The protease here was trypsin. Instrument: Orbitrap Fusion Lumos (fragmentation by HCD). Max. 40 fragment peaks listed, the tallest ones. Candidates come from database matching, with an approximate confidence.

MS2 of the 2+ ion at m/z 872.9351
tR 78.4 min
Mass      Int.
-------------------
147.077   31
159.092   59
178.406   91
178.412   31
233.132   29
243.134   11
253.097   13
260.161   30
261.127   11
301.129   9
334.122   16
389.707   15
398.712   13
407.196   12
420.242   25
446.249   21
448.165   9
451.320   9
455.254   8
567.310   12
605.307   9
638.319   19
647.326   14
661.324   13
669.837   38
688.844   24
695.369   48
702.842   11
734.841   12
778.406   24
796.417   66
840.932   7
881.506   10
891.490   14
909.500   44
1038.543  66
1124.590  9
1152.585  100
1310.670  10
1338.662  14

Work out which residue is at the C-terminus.
Q, that is, glutamine.

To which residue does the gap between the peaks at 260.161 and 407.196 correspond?
Measured gap 147.035 versus residue mass 147.035: a match to methionine (M) with oxidation.

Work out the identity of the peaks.
| m/z | ion |
|---|---|
| 147.08 | y1 +Q |
| 260.16 | y2 +L |
| 407.20 | y3 +M[Oxidation] |
| 420.24 | b1 +[TMTpro]-D |
| 567.31 | b2 +F |
| 695.37 | b3 +Q |
| 796.42 | b4 +T |
| 909.50 | b5 +L |
| 1038.54 | b6 +E |
| 1152.59 | b7 +N |
| 1338.66 | b8 +W |
| 243.13 | y2-NH3 |
| 778.41 | b4-H2O |
| 891.49 | b5-H2O |
| 881.51 | a5 |
| 1124.59 | a7 |
| 1310.67 | a8 |
| 840.93 | prec-CH4SO^2+ |
| 233.13 | internal-M[Oxidation]L-CO |
| 261.13 | internal-M[Oxidation]L |
| 301.13 | internal-NW |
| 334.12 | internal-WM[Oxidation] |
| 448.17 | internal-NWM[Oxidation] |
| 159.09 | imm. W |

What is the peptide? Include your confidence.
[TMTpro]-DFQTLENWM[Oxidation]LQ
P(correct): 0.99

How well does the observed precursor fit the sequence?
We calculate m/z 872.9304, so the error is +5.4 ppm.